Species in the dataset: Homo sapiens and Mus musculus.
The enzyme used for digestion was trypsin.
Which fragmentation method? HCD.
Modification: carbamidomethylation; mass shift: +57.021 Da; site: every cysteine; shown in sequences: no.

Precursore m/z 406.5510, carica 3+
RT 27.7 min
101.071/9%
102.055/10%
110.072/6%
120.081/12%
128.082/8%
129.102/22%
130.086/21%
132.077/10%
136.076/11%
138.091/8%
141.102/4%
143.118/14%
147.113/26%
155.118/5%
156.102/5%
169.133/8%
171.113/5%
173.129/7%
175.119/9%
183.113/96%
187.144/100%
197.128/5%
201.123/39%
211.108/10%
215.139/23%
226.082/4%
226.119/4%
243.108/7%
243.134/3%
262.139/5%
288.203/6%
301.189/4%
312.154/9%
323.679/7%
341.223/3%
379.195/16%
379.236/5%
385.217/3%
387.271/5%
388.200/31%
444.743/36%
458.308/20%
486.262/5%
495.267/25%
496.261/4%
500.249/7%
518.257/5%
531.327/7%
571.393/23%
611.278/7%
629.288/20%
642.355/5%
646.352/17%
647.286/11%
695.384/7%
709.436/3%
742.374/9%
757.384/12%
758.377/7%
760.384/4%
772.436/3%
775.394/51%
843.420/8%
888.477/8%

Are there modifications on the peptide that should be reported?
No modifications to list.

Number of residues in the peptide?
Length: 10 residues.

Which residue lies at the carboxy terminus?
K = lysine.

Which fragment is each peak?
147.113 (y1 +K), 262.139 (y2 +D), 531.327 (y4 +RL), 646.352 (y5 +D), 323.679 (y5^2), 775.394 (y6 +E), 388.200 (y6^2), 888.477 (y7 +L), 444.743 (y7^2), 495.267 (y8^2 +T), 843.420 (b7), 129.102 (y1-H2O), 130.086 (y1-NH3), 757.384 (y6-H2O), 379.195 (y6-H2O^2), 486.262 (y8-H2O^2), 211.108 (b2-H2O), 312.154 (b3-H2O), 102.055 (a1), 201.123 (a2), 385.217 (int. DRL), 500.249 (int. DRLD)

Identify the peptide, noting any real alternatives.
EVTLEDRLDK (99%)